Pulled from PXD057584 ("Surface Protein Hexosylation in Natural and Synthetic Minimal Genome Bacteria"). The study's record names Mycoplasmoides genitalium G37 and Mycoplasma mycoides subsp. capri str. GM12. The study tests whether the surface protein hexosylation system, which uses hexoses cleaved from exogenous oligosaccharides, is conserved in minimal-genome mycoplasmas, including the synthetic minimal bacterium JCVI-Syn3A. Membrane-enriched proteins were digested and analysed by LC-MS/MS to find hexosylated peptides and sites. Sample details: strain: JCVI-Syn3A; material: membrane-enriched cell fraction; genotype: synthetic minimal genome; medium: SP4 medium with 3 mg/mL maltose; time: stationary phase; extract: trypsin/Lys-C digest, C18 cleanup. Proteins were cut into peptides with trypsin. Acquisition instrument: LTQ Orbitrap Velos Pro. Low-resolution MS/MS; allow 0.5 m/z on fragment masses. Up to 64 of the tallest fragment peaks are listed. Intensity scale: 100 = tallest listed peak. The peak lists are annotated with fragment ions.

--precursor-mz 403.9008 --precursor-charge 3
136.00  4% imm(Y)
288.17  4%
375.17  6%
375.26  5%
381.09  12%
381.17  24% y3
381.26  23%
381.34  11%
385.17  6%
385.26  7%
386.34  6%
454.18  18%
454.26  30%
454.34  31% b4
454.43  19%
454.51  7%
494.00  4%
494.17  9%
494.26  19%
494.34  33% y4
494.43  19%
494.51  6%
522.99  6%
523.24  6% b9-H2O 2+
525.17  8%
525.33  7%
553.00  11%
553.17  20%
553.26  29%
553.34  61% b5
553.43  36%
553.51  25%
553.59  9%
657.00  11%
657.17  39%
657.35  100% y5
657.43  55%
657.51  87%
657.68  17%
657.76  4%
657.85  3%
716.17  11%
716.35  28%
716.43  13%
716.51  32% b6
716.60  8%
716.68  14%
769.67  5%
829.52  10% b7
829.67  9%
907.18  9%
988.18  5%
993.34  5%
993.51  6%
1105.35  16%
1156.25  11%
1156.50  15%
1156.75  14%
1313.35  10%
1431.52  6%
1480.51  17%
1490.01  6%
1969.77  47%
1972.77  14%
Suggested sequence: DKPIVYIFSK [0.90]
Formula: C59H92N12O15; Calculated mass: 1208.6805 Da; Precursor error: +0.0 ppm; Bond coverage: 4 of 9; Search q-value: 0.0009; Protein: Ribosome biogenesis GTPase A (ylqF, A0AAE2JSS3); Position in protein: 52-61; Precursor neutral mass: 1208.681 Da